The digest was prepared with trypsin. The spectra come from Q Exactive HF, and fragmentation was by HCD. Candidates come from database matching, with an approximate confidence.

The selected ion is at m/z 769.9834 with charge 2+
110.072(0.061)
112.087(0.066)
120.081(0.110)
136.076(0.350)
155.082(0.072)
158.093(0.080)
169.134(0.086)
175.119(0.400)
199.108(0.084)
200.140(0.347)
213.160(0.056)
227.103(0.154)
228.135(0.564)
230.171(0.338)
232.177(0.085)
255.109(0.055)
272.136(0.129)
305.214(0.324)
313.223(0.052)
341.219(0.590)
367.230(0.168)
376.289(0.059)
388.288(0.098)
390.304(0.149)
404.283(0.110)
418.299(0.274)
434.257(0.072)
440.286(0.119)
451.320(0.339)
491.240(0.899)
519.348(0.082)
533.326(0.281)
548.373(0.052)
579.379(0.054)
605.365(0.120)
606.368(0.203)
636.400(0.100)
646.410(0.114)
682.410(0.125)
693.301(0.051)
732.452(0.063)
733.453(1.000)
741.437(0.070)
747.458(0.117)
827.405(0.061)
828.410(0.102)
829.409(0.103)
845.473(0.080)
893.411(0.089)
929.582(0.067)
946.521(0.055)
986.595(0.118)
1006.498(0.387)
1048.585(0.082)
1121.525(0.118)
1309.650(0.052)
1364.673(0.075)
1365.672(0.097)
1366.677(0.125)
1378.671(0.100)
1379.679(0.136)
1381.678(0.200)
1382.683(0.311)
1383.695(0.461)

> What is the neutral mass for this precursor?
The neutral mass is 1537.952 Da, from (m/z − 1.00728) × 2.

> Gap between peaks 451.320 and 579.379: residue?
Taking the difference yields 128.059, in agreement with glutamine (Q), residue mass 128.059.

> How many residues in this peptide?
Residues: 12.

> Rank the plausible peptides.
- NILVIGPVPGQK[TMTpro] | 0.99

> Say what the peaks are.
200.14 -> a2; 228.14 -> b2; 305.21 -> tag ion; 313.22 -> a3; 341.22 -> b3; 440.29 -> b4; 451.32 -> y1; 579.38 -> y2; 636.40 -> y3; 733.45 -> y4; 929.58 -> y6; 986.60 -> y7

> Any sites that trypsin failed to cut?
Missed cleavages: none.

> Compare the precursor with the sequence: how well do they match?
A theoretical m/z of 769.9831 puts the error at +0.4 ppm.

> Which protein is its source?
Cytochrome f (petA, P56771), residues 146 to 157; number of other genes with the same peptide: 1.